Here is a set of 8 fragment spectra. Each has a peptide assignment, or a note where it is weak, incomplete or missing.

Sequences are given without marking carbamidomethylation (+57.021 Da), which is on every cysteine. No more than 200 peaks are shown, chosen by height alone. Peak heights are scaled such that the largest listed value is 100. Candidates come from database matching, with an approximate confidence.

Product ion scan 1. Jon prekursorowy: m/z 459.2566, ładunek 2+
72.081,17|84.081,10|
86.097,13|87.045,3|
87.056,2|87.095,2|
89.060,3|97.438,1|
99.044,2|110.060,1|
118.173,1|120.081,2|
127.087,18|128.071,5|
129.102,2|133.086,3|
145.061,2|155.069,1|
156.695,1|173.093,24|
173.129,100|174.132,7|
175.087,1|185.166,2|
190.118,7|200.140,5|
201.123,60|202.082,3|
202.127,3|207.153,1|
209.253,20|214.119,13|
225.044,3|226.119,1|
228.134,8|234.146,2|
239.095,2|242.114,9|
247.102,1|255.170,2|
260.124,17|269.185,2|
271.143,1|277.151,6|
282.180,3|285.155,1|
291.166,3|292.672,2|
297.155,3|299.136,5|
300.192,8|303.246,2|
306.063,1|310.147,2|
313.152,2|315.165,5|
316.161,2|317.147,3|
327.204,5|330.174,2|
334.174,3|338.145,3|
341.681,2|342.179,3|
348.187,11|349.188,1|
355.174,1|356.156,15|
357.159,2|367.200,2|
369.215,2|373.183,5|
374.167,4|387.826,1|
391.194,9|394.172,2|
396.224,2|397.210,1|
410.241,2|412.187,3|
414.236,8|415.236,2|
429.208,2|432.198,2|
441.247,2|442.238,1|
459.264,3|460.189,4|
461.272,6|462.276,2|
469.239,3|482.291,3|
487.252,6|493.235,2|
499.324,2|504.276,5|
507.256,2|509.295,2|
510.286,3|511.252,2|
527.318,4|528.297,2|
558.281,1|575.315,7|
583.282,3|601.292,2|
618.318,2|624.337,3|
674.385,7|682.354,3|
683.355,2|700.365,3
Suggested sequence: unidentified

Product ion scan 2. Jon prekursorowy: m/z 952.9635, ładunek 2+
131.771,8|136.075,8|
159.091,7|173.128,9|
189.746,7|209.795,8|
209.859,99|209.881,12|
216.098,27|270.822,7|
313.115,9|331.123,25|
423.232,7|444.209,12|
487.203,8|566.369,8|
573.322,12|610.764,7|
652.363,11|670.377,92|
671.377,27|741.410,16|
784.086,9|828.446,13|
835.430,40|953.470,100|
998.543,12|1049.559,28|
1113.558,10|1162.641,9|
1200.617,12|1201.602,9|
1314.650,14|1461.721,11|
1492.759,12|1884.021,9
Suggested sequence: NTDIFNSN[Deamidated]GLSAPPDLTK [very high, 99%]
Theoretical neutral mass: 1903.9163 Da
Marked peaks:
- 216.098: b2
- 313.115: b3-H2O
- 331.123: b3
- 444.209: b4
- 573.322: y5
- 652.363: y6-H2O
- 670.377: y6
- 671.377: y6 13C
- 741.410: y7
- 828.446: y8
- 998.543: y10
- 1200.617: y12
- 1201.602: y12 13C
- 1314.650: y13
- 1461.721: y14

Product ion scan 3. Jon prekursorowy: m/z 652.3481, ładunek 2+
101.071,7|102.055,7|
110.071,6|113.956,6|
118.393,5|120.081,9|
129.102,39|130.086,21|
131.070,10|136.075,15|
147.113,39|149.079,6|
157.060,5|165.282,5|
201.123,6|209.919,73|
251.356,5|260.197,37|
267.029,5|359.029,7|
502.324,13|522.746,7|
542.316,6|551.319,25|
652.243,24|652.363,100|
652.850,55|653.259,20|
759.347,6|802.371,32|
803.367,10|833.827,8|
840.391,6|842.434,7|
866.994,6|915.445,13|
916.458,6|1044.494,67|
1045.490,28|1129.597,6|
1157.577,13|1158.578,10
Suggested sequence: none found

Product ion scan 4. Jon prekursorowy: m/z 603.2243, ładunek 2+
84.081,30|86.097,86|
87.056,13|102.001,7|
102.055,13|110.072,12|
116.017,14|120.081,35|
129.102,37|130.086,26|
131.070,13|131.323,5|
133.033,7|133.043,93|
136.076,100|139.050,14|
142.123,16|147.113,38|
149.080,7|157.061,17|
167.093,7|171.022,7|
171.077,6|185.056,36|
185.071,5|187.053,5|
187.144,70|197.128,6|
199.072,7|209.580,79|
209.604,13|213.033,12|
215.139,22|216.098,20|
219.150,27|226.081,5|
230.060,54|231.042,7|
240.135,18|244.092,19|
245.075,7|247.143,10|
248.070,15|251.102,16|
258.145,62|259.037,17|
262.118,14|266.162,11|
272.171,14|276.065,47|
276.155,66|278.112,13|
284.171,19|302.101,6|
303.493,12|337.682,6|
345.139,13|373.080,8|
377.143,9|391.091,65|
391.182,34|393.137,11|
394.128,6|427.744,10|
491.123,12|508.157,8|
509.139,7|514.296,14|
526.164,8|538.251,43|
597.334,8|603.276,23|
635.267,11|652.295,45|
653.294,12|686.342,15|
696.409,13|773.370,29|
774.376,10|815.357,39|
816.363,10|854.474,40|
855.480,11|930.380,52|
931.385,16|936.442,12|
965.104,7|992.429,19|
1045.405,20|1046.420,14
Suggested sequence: CDDYNFDEK [very high, 99%]
Theoretical neutral mass: 1204.4343 Da
Marked peaks:
- 84.081: immonium K-NH3
- 87.056: immonium N
- 102.055: immonium E
- 120.081: immonium F
- 129.102: y1-H2O
- 130.086: y1-NH3
- 133.043: a1
- 136.076: immonium Y
- 147.113: y1
- 245.075: int. DE
- 248.070: a2
- 258.145: y2-H2O
- 262.118: int. NF
- 276.065: b2
- 276.155: y2
- 278.112: int. YN
- 373.080: b3-H2O
- 377.143: int. NFD
- 391.091: b3
- 391.182: y3
- 393.137: int. DYN
- 394.128: int. DDY
- 538.251: y4
- 635.267: y5-NH3
- 652.295: y5
- 653.294: y5 13C
- 815.357: y6
- 816.363: y6 13C
- 930.380: y7
- 931.385: y7 13C
- 1045.405: y8
- 1046.420: y8 13C

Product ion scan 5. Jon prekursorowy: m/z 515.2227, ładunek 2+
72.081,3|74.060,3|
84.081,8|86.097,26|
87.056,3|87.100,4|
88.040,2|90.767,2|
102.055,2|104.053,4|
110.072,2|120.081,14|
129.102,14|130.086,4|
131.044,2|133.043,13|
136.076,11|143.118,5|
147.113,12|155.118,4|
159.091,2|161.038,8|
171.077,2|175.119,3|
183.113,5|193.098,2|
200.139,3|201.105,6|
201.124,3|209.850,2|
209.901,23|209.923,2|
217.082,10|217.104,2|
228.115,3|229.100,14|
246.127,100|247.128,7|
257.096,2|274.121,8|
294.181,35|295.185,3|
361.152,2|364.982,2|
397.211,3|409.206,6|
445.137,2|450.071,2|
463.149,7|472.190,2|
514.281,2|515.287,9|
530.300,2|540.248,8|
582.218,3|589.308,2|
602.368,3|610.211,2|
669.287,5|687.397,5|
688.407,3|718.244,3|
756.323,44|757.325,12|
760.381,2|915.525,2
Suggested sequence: CISEMDFK [very high, 99%]
Theoretical neutral mass: 1028.4307 Da
Marked peaks:
- 84.081: immonium K-NH3
- 86.097: immonium L/I
- 87.100: immonium L/I 13C
- 88.040: immonium D
- 102.055: immonium E
- 104.053: immonium M
- 120.081: immonium F
- 129.102: y1-H2O
- 130.086: y1-NH3
- 133.043: a1
- 147.113: y1
- 183.113: int. IS-H2O
- 201.124: int. IS
- 217.082: int. SE
- 246.127: a2
- 247.128: a2 13C
- 274.121: b2
- 294.181: y2
- 295.185: y2 13C
- 361.152: b3
- 409.206: y3
- 463.149: int. SEMD
- 472.190: b4-H2O
- 540.248: y4
- 669.287: y5
- 756.323: y6
- 757.325: y6 13C

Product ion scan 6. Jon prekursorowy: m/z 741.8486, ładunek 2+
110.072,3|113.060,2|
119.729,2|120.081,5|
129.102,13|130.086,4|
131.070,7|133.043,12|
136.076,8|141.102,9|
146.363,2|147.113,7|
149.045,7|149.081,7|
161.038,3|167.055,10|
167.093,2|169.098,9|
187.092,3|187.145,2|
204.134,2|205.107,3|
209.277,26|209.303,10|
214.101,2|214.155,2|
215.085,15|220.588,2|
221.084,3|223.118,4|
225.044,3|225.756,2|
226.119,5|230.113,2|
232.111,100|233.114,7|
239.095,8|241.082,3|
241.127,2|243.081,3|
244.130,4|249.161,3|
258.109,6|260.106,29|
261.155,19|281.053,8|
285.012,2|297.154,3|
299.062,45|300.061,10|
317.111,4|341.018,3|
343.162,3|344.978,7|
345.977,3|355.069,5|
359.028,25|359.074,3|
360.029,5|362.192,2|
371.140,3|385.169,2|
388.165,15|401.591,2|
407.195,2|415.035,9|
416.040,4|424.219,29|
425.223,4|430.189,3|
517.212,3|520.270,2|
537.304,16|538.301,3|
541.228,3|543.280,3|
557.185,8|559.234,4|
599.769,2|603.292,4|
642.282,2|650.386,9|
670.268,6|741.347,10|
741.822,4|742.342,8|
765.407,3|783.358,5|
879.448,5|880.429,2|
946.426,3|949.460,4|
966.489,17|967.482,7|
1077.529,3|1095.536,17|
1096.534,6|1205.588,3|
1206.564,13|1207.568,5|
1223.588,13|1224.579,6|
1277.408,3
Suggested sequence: CVQESNDLLYNK [very high, 99%]
Theoretical neutral mass: 1481.6820 Da
Marked peaks:
- 129.102: y1-H2O
- 130.086: y1-NH3
- 133.043: a1
- 136.076: immonium Y
- 147.113: y1
- 230.113: int. QE-CO
- 232.111: a2
- 233.114: a2 13C
- 244.130: y2-NH3
- 258.109: int. QE
- 260.106: b2
- 261.155: y2
- 317.111: int. SND
- 343.162: int. NDL
- 371.140: b3-NH3
- 388.165: b3
- 407.195: y3-NH3
- 424.219: y3
- 425.223: y3 13C
- 430.189: int. SNDL
- 517.212: b4
- 520.270: y4-NH3
- 537.304: y4
- 538.301: y4 13C
- 603.292: y10-H2O²⁺
- 650.386: y5
- 765.407: y6
- 879.448: y7
- 949.460: y8-NH3
- 966.489: y8
- 967.482: y8 13C
- 1077.529: y9-H2O
- 1095.536: y9
- 1096.534: y9 13C
- 1205.588: y10-H2O
- 1206.564: y10-NH3
- 1207.568: y10-NH3 13C
- 1223.588: y10
- 1224.579: y10 13C

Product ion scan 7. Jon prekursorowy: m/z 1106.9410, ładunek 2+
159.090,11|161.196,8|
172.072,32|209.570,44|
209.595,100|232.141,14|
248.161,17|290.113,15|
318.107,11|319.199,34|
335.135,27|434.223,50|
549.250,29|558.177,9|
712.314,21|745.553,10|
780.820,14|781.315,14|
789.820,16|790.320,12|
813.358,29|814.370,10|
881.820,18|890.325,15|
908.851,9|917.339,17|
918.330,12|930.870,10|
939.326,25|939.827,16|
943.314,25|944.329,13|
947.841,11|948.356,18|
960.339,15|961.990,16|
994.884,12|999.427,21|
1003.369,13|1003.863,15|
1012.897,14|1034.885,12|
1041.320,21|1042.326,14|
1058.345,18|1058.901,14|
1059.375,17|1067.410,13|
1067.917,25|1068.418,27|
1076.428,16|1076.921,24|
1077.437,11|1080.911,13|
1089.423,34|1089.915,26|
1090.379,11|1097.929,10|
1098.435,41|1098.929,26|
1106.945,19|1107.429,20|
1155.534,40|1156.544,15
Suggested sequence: QY[Phospho]ANDN[Deamidated]GVDGVWTYDDATK [moderate, 65%]; else QY[Phospho]AN[Deamidated]DNGVDGVWTYDDATK [very low, 30%]
Too few site-determining ions to place the modification firmly.
Marked peaks (top candidate):
- 159.090: immonium W
- 248.161: y2
- 319.199: y3
- 434.223: y4
- 549.250: y5
- 712.314: y6
- 813.358: y7
- 814.370: y7 13C
- 943.314: b8
- 944.329: b8 13C
- 999.427: y8
- 1041.320: b9-NH3
- 1042.326: b9-NH3 13C
- 1058.345: b9
- 1097.929: precursor-H2O²⁺
- 1098.435: precursor-NH3²⁺
- 1098.929: precursor-NH3²⁺ 13C
- 1106.945: precursor²⁺
- 1107.429: precursor²⁺ 13C
- 1155.534: y10
- 1156.544: y10 13C

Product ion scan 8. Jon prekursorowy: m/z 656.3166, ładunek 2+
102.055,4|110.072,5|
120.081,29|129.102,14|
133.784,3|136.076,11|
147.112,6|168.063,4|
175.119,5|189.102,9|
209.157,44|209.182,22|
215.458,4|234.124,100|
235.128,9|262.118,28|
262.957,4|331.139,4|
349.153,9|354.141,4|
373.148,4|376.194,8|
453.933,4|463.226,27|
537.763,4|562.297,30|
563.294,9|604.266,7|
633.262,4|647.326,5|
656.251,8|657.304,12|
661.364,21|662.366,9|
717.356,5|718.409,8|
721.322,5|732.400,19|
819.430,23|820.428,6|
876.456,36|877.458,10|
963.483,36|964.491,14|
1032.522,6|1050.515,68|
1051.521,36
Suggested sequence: unknown

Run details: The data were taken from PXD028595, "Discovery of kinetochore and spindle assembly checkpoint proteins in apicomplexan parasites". The sample originates from Plasmodium berghei anka. Instrument used: Q Exactive HF.